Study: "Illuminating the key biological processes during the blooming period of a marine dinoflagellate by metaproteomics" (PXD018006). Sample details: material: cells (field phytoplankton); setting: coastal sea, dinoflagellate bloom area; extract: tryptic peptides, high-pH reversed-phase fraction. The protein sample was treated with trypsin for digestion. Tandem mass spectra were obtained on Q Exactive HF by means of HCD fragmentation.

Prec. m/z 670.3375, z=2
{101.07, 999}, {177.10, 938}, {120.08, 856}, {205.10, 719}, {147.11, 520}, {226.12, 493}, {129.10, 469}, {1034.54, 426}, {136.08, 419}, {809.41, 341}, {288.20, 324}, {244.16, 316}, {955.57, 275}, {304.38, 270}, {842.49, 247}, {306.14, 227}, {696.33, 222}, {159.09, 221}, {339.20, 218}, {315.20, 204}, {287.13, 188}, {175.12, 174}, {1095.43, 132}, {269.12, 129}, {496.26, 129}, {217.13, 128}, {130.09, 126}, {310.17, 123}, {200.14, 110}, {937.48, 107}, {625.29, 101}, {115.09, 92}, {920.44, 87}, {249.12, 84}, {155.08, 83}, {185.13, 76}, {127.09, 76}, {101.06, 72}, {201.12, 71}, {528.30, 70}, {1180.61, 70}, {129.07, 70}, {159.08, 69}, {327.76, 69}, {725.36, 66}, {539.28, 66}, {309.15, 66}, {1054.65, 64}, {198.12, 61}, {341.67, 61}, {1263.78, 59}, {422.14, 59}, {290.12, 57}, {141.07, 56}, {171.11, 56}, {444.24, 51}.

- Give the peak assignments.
  101.07 -> Q immonium, 120.08 -> F immonium, 129.10 -> y1-H2O, 130.09 -> y1-NH3, 136.08 -> Y immonium, 147.11 -> y1, 159.09 -> W immonium, 177.10 -> a2, 185.13 -> LA internal, 198.12 -> PQ-CO internal, 205.10 -> b2, 226.12 -> PQ internal, 249.12 -> FT internal, 306.14 -> b3, 310.17 -> y2, 339.20 -> PQL internal, 496.26 -> y3, 539.28 -> PQLAE internal, 625.29 -> y4, 696.33 -> y5, 725.36 -> PQLAEW internal, 809.41 -> y6, 920.44 -> y7-NH3, 937.48 -> y7, 1034.54 -> y8

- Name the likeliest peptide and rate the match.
  GFTPQLAEWYK
Conf.: near certain

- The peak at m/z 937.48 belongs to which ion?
  m/z 937.48 = y7; the last 7 residues (QLAEWYK), charge 1+.